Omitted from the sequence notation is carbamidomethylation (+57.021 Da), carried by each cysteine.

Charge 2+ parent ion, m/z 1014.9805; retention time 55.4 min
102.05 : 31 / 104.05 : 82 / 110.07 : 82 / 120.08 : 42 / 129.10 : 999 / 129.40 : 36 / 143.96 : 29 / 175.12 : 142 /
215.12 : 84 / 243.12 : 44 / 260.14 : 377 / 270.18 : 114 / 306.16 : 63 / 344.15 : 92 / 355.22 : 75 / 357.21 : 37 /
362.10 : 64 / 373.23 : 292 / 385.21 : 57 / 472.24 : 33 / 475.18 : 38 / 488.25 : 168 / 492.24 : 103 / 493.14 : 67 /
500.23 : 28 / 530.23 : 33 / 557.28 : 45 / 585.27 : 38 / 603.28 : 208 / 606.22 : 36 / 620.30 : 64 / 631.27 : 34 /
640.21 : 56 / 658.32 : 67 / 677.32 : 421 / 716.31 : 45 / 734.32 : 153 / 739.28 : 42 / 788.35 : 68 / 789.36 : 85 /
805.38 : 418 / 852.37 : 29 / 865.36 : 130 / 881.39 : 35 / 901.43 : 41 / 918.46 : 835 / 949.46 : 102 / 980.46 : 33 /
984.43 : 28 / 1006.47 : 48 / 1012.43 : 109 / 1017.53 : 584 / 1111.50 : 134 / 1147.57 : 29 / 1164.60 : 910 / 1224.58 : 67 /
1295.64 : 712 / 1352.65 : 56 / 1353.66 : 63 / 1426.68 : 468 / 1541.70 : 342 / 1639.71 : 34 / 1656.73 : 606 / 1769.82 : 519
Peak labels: 104.05 -> Imm-M | 120.08 -> Imm-F | 175.12 -> y1 | 243.12 -> b2-NH3 | 260.14 -> b2 | 306.16 -> y2 | 344.15 -> int IDD | 355.22 -> b3-H2O | 357.21 -> int KID | 362.10 -> int DDM | 373.23 -> b3 | 472.24 -> int KIDD | 488.25 -> b4 | 492.24 -> y3 | 493.14 -> int DDMM | 585.27 -> b5-H2O | 603.28 -> b5 | 620.30 -> y4 | 677.32 -> y5 | 716.31 -> b6-H2O | 734.32 -> b6 | 788.35 -> y6-NH3 | 805.38 -> y6 | 865.36 -> b7 | 901.43 -> y7-NH3 | 918.46 -> y7 | 949.46 -> y15++ | 984.43 -> a8 | 1006.47 -> parent-NH3++ | 1012.43 -> b8 | 1017.53 -> y8 | 1111.50 -> b9 | 1147.57 -> y9-NH3 | 1164.60 -> y9 | 1224.58 -> b10 | 1295.64 -> y10 | 1352.65 -> b11 | 1353.66 -> b11 isotope | 1426.68 -> y11 | 1541.70 -> y12 | 1639.71 -> y13-NH3 | 1656.73 -> y13 | 1769.82 -> y14
Matches:
- MKIDDMMFVLQGQWMR | 99%
Molecular formula: C89H141N23O23S4
Calculated mass: 2027.9454 Da
Explained intensity: 82%
Bond coverage: 15 of 15
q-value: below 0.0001
Species: Homo sapiens
Measured neutral mass: 2027.946 Da
Order not shown by the fragments: none

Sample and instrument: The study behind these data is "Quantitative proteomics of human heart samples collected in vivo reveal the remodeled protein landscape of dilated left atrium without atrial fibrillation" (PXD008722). Material from Homo sapiens was analysed. The sample: material: right atrium biopsy; clinical group: mitral valve regurgitation; fraction: 6. Proteins were proteolysed with trypsin. Run on Q Exactive, fragmented with HCD.